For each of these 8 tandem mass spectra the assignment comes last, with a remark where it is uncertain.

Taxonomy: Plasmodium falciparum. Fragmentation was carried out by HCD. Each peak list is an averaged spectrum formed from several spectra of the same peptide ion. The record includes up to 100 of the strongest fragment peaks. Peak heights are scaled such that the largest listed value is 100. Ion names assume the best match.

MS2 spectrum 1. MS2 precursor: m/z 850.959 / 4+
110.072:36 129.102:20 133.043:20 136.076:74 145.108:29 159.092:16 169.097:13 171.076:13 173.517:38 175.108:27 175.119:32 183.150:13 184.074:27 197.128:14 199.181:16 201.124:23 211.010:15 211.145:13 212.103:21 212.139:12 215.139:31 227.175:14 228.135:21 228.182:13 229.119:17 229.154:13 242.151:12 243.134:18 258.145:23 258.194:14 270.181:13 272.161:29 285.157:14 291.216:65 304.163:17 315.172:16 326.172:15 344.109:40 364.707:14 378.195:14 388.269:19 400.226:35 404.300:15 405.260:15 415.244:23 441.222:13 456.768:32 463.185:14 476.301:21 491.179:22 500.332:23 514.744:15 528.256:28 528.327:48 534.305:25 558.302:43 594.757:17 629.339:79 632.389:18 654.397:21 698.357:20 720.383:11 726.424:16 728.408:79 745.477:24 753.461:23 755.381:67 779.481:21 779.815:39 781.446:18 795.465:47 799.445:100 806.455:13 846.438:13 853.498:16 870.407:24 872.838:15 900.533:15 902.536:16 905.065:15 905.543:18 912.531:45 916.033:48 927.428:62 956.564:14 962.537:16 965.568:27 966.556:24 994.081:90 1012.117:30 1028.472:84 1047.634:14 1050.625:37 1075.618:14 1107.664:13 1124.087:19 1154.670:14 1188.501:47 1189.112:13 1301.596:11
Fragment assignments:
y1 +R	175.119
y2 +E	304.163
y3 +H	441.222
y4 +S	528.256
y6 +GL	698.357
y7 +G	755.381
y7²⁺	378.195
y8 +D	870.407
y9 +G	927.428
y10 +T	1028.472
y10²⁺	514.744
y11 +C[Carbamidomethyl]	1188.501
y11²⁺	594.757
y12 +L	1301.596
y19²⁺	1124.087
b4	558.302
b5 +A	629.339
b6 +V	728.408
b7 +A	799.445
b8 +L	912.531
b10 +LE	1154.670
b12²⁺ +YK[iTRAQ4plex]	795.465
b14²⁺ +IQ	916.033
b15²⁺ +V	965.568
b16²⁺ +G	994.081
b17²⁺ +L	1050.625
b15-H2O²⁺	956.564
int(LL-CO)	199.181
int(LS)	201.124
int(LE-CO)	215.139
int(LL)	227.175
int(LN)	228.135
int(IQ)	242.151
int(LE)	243.134
int(GLS)	258.145
int(VGL)	270.181
int(QVG)	285.157
int(GGLS)	315.172
immonium H	110.072
immonium C(cam)	133.043
immonium Y	136.076
intact tag	145.108
Possible sequences: {"[iTRAQ4plex]-GLNEAVALLEYK[iTRAQ4plex]IQVGLLC[Carbamidomethyl]TGDGGLSHER": 0.99}
Share of listed intensity explained: 55% | Bond coverage: 21 of 28 | Order not fixed by the main ion series: G1-E4, L9-E10, Y11-K12, I13-Q14, G24-L25

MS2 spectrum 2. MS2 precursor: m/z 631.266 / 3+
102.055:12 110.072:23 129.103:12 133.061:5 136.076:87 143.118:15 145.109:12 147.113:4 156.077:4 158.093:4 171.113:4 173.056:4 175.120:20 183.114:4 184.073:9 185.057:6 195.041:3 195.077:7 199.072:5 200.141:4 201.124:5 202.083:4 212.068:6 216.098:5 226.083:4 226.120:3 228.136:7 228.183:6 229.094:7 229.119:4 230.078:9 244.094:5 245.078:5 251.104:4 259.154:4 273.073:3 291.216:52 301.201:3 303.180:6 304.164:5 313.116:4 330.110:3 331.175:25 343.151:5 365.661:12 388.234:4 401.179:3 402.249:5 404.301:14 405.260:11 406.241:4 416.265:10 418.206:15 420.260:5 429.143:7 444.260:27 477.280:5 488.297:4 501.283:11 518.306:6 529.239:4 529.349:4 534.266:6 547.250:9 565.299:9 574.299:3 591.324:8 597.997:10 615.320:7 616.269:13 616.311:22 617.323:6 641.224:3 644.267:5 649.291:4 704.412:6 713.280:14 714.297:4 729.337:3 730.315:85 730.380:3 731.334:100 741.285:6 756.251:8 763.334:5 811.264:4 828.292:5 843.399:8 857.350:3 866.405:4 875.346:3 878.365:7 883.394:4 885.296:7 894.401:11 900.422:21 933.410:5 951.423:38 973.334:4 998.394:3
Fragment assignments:
y1 +R	175.120
y2 +E	304.164
y3 +N	418.206
y4 +E	547.250
y6 +NS[Phospho]	828.292
y8 +GI	998.394
b2 +[iTRAQ4plex]-GE	331.175
b3 +I	444.260
b4 +G	501.283
b5 +D	616.311
b6 +D	731.334
b7 +Y	894.401
b8 +G	951.423
y1-NH3	158.093
y3-NH3	401.179
y4-H2O	529.239
y5-H3PO4	616.269
y6-H3PO4	730.315
y6-NH3	811.264
y6-H3PO4²⁺	365.661
y7-H3PO4	843.399
y8-H3PO4	900.422
b8-H2O	933.410
a2	303.180
a3	416.265
a7	866.405
int(IG-CO)	143.118
int(IG)	171.113
int(GD)	173.056
int(IN-CO)	200.141
int(EN-CO)	216.098
int(EN-H2O)	226.083
int(IN)	228.136
int(EN)	244.094
immonium E	102.055
immonium Y	136.076
intact tag	145.109
b5 iso1	617.323
Possible sequences: {"[iTRAQ4plex]-GEIGDDYGINS[Phospho]ENER": 0.99}
Share of listed intensity explained: 61% | Bond coverage: 12 of 14 | Order not fixed by the main ion series: G1-E2, N10-S11

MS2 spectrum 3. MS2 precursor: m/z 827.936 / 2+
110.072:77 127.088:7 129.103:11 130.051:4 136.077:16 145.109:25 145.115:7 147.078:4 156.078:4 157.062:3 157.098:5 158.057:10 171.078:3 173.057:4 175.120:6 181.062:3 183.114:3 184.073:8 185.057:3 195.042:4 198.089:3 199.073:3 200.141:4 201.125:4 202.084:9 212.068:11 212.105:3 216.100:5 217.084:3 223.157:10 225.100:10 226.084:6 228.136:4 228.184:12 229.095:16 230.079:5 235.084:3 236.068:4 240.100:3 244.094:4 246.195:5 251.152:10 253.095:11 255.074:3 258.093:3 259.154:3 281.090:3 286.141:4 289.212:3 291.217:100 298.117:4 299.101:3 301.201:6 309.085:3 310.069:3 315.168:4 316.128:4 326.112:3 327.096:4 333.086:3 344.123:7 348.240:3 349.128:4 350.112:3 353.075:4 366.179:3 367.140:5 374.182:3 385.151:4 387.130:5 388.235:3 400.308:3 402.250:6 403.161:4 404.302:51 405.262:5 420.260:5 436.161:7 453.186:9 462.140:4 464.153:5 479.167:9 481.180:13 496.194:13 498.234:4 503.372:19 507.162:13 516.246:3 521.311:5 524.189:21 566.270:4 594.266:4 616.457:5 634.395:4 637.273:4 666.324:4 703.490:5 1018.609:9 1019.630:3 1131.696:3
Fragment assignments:
y1 +K[iTRAQ4plex]	291.217
y2 +L	404.302
y8	1018.609
y9 +L	1131.696
b3 +[iTRAQ4plex]-E[Glu->pyro-Glu]S[Phospho]T	524.189
b4 +L	637.273
a3	496.194
int(LSN)	315.168
intact tag	145.109
Possible sequences: {"[iTRAQ4plex]-E[Glu->pyro-Glu]S[Phospho]TLSNVISNLK[iTRAQ4plex]": 0.60, "[iTRAQ4plex]-E[Glu->pyro-Glu]ST[Phospho]LSNVISNLK[iTRAQ4plex]": 0.30}
The peaks do not settle the modification site.

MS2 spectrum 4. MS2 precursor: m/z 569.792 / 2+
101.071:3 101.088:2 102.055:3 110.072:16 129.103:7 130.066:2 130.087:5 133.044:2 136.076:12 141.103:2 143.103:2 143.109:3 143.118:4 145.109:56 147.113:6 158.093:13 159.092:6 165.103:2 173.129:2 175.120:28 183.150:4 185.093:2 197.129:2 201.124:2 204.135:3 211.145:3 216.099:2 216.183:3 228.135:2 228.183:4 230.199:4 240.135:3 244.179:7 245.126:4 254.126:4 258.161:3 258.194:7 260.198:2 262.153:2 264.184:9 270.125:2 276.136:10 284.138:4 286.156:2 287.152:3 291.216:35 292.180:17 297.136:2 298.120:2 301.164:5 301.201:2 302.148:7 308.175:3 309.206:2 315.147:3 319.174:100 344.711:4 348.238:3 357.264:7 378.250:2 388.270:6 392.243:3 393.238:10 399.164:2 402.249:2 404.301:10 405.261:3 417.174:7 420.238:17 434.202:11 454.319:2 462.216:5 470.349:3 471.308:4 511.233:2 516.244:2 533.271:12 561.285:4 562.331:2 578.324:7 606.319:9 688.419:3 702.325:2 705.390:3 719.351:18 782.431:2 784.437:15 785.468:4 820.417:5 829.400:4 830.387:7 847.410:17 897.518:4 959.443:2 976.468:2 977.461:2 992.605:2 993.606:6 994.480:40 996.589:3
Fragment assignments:
y1 +R	175.120
y2 +S	262.153
y3 +G	319.174
y4 +D	434.202
y5 +V	533.271
y6 +W	719.351
y7 +Q	847.410
b1 +[iTRAQ4plex]-F	292.180
b2 +Q	420.238
b3 +W	606.319
b4 +V	705.390
b5 +D	820.417
y1-NH3	158.093
y2-NH3	245.126
y3-H2O	301.164
y3-NH3	302.148
y4-NH3	417.174
y5-NH3	516.244
y6-NH3	702.325
y7-H2O	829.400
y7-NH3	830.387
a1	264.184
a2	392.243
a3	578.324
parent-NH3²⁺	561.285
int(WV-CO)	258.161
int(WV)	286.156
int(QW-CO)	287.152
int(QW)	315.147
immonium Q	101.071
immonium W	159.092
intact tag	145.109
Possible sequences: {"[iTRAQ4plex]-FQWVDGSR": 0.99}
Share of listed intensity explained: 54% | Bond coverage: 7 of 7 | Order not fixed by the main ion series: none

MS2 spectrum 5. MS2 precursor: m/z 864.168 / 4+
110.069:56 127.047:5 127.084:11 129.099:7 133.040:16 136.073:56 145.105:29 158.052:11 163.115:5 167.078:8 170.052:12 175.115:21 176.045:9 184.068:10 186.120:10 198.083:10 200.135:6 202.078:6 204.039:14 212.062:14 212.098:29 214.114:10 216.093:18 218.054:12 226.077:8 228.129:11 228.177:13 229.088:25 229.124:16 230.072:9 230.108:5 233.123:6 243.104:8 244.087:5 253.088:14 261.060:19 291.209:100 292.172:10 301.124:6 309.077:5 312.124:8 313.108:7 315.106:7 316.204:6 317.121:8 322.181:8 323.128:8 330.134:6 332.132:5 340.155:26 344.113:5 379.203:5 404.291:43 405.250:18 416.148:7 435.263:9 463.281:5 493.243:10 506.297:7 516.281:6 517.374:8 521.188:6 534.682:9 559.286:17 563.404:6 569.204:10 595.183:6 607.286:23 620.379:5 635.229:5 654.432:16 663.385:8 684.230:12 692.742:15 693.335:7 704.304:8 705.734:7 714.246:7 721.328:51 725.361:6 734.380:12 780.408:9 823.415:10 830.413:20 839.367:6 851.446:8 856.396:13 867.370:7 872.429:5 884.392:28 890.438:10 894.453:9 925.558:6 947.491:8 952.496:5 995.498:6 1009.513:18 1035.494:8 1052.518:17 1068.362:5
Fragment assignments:
y1 +K[iTRAQ4plex]	291.209
y2 +I	404.291
y3 +I	517.374
y4 +H	654.432
y6 +RD	925.558
y6²⁺	463.281
y12²⁺	830.413
b1 +[iTRAQ4plex]-F	292.172
b2 +S	379.203
b3 +N	493.243
b4 +N	607.286
b5 +N	721.328
b6 +Y	884.392
b5-NH3	704.304
b6-NH3	867.370
a5	693.335
a6	856.396
int(NNT-H2O)	312.124
int(NNT)	330.134
int(PNQ)	340.155
immonium H	110.069
immonium Y	136.073
intact tag	145.105
Possible sequences: {"[iTRAQ4plex]-FSNNNYPNQLNNTEPYNNMDRDHIIK[iTRAQ4plex]": 0.90}
Share of listed intensity explained: 42% | Bond coverage: 12 of 25 | Order not fixed by the main ion series: P7-E14, P15-D20, R21-D22

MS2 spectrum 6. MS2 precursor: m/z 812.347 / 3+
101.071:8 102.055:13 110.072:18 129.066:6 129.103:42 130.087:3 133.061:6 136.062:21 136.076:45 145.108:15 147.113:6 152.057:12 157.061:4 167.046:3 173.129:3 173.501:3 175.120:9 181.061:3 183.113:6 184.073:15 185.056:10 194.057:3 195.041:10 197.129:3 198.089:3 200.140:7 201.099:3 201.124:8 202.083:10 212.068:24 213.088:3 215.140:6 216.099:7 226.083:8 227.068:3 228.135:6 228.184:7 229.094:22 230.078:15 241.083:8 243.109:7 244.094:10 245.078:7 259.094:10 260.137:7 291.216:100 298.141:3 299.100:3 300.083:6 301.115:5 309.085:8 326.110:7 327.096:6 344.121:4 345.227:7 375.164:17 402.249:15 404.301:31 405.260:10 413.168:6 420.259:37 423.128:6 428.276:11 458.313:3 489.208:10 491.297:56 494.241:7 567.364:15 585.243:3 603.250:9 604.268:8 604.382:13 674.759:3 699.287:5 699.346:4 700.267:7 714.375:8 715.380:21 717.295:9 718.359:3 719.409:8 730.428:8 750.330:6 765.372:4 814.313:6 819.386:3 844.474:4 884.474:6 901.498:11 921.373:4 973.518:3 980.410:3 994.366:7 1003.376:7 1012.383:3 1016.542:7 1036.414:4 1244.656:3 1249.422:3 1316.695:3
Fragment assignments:
y1 +K[iTRAQ4plex]	291.216
y2 +L	404.301
y3 +Y	567.364
y4 +Y	730.428
y5 +N	844.474
y6 +G	901.498
b3 +[iTRAQ4plex]-EGY	494.241
y6-NH3	884.474
b7-H3PO4	921.373
int(AGN)	243.109
int(NDN)	344.121
immonium E	102.055
immonium Y	136.076
intact tag	145.108
Possible sequences: {"[iTRAQ4plex]-EGYNS[Phospho]EDNDNTAGNYYLK[iTRAQ4plex]": 0.80, "[iTRAQ4plex]-EGYNSEDNDNT[Phospho]AGNYYLK[iTRAQ4plex]": 0.05}
The peaks do not settle the modification site.

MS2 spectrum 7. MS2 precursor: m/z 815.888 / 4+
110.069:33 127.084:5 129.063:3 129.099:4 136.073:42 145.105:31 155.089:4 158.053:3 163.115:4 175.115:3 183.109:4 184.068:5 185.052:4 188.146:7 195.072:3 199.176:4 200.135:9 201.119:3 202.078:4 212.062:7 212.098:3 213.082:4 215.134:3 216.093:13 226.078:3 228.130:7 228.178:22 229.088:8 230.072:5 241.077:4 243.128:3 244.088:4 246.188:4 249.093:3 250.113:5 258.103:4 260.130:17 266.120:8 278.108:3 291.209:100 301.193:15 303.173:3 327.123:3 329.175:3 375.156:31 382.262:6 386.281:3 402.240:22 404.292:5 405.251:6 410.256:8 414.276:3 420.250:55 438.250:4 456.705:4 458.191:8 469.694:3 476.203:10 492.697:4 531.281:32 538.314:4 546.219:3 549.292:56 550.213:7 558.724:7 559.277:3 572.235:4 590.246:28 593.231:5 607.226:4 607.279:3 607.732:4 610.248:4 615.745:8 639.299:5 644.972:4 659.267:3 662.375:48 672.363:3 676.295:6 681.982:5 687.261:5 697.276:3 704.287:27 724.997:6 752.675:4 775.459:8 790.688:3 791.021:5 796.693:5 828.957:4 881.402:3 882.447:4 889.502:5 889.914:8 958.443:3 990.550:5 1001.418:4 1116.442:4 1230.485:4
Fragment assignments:
y1 +K[iTRAQ4plex]	291.209
y2 +E	420.250
y3 +E	549.292
y4 +I	662.375
y5 +I	775.459
y6 +N	889.502
y7 +T	990.550
y11²⁺	828.957
b1 +[iTRAQ4plex]-D	260.130
b2 +D	375.156
b3 +T	476.203
b4 +N	590.246
b5 +N	704.287
y2-H2O	402.240
y3-H2O	531.281
b3-H2O	458.191
b4-H2O	572.235
b5-NH3	687.261
b8-H3PO4	1001.418
b9-H3PO4	1116.442
b10-H3PO4	1230.485
b13-H3PO4²⁺	889.914
b14-H3PO4²⁺	958.443
a5	676.295
int(NI-CO)	200.135
int(DN-CO)	202.078
int(IE-CO)	215.134
int(TN)	216.093
int(NI)	228.130
int(NN)	229.088
int(DN)	230.072
int(IE)	243.128
int(NY-CO)	250.113
int(QE)	258.103
int(HQ)	266.120
int(NY)	278.108
int(TNI)	329.175
int(K[iTRAQ4plex]H-CO)	382.262
int(IK[iTRAQ4plex])	386.281
int(K[iTRAQ4plex]H)	410.256
int(K[iTRAQ4plex]HQ)	538.314
immonium H	110.069
immonium Y	136.073
intact tag	145.105
Possible sequences: {"[iTRAQ4plex]-DDTNNIS[Phospho]DDNYIK[iTRAQ4plex]HQETNIIEEK[iTRAQ4plex]": 0.99}
Share of listed intensity explained: 73% | Bond coverage: 13 of 22 | Order not fixed by the main ion series: I6-I12, K13-E16

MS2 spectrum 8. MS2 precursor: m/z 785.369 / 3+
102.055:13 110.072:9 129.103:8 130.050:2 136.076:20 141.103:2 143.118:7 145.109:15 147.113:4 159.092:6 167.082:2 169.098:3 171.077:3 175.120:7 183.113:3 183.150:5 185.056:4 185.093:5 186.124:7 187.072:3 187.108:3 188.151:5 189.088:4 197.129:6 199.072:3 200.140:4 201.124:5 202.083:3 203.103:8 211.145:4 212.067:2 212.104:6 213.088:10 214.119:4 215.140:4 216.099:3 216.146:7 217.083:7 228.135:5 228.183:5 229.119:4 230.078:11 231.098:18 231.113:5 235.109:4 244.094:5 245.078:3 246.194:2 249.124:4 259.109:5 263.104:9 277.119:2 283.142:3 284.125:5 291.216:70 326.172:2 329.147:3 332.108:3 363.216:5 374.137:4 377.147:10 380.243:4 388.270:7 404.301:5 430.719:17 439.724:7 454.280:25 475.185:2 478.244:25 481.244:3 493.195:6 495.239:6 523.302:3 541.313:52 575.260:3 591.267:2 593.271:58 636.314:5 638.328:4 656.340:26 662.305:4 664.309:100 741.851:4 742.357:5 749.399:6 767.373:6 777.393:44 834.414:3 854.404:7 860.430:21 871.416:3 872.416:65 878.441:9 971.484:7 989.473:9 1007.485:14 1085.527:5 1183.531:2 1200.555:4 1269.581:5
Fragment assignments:
y1 +K[iTRAQ4plex]	291.216
y2 +Y	454.280
y3 +S	541.313
y4 +D	656.340
y6 +SE	872.416
y7 +V	971.484
y8 +N	1085.527
y9 +D	1200.555
b1 +[iTRAQ4plex]-A	216.146
b2 +F	363.216
b3 +D	478.244
b4 +D	593.271
b5 +A	664.309
b6 +I	777.393
b7 +T	878.441
b8 +E	1007.485
b10 +FD	1269.581
y3-H2O	523.302
y4-H2O	638.328
y5-H2O	767.373
y6-H2O	854.404
y9-NH3	1183.531
b4-H2O	575.260
b7-H2O	860.430
b8-H2O	989.473
a1	188.151
a5	636.314
a6	749.399
int(VS-H2O)	169.098
int(NV-CO)	186.124
int(DA)	187.072
int(VS)	187.108
int(SE-CO)	189.088
int(IT-H2O)	197.129
int(SE-H2O)	199.072
int(DN-CO)	202.083
int(TE-CO)	203.103
int(TE-H2O)	213.088
int(NV)	214.119
int(IT)	215.140
int(SE)	217.083
int(DN)	230.078
int(TE)	231.098
int(FD-CO)	235.109
int(ED)	245.078
int(EF-CO)	249.124
int(EF-H2O)	259.109
int(FD)	263.104
int(EF)	277.119
int(DNV)	329.147
int(SED)	332.108
int(FDN)	377.147
int(TEFD)	493.195
immonium E	102.055
immonium Y	136.076
intact tag	145.109
Possible sequences: {"[iTRAQ4plex]-AFDDAITEFDNVSEDSYK[iTRAQ4plex]": 0.99}
Share of listed intensity explained: 79% | Bond coverage: 16 of 17 | Order not fixed by the main ion series: S13-E14